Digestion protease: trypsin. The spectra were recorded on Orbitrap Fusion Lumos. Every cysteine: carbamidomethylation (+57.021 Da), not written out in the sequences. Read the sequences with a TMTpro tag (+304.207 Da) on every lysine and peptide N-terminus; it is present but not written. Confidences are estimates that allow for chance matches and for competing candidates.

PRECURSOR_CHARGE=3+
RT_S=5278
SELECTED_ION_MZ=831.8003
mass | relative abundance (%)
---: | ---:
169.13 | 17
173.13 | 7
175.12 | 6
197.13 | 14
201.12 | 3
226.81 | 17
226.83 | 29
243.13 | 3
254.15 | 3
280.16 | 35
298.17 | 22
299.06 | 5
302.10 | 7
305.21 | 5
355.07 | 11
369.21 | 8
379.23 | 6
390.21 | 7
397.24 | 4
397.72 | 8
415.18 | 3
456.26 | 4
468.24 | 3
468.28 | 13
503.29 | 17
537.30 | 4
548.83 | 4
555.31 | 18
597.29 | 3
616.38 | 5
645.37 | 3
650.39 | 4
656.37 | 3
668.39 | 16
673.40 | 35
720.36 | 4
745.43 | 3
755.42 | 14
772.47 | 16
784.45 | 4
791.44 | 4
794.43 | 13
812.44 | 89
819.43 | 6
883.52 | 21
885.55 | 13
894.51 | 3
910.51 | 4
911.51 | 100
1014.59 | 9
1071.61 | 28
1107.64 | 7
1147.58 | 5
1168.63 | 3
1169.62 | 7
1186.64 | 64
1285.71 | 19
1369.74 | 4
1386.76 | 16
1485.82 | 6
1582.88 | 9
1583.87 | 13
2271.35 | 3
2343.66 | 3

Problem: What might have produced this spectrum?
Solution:
#1 YSISGVPVTVN[Deamidated]GELVGILTNR - very high, 99%

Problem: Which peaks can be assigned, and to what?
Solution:
  175.12 y1+ +R
  390.21 y3+ +TN
  503.29 y4+ +L
  616.38 y5+ +I
  673.40 y6+ +G
  772.47 y7+ +V
  885.55 y8+ +L
  1014.59 y9+ +E
  1071.61 y10+ +G
  1186.64 y11+ +N[Deamidated]
  1285.71 y12+ +V
  1386.76 y13+ +T
  1485.82 y14+ +V
  1582.88 y15+ +P
  468.28 b1+ +Y
  555.31 b2+ +S
  668.39 b3+ +I
  755.42 b4+ +S
  812.44 b5+ +G
  911.51 b6+ +V
  1107.64 b8+ +PV
  656.37 y6-NH3+
  1168.63 y11-H2O+
  1169.62 y11-NH3+
  537.30 b2-H2O+
  650.39 b3-H2O+
  794.43 b5-H2O+
  784.45 a5+
  883.52 a6+
  169.13 int. VP-CO
  173.13 int. SI-CO
  197.13 int. VP
  201.12 int. SI
  243.13 int. EL
  254.15 int. GVP
  280.16 int. PVT-H2O
  298.17 int. PVT
  302.10 int. N[Deamidated]GE
  397.24 int. VPVT
  415.18 int. N[Deamidated]GEL
  305.21 cleaved tag

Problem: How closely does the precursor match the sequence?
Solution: The error is -0.8 ppm relative to the theoretical m/z of 831.8010.

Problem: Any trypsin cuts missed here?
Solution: None were missed.

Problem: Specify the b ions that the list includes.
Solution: b1, b2, b3, b4, b5, b6 and b8.

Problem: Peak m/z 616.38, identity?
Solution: m/z 616.38 is labelled y5+, which refers to the last 5 residues (ILTNR), charge 1+.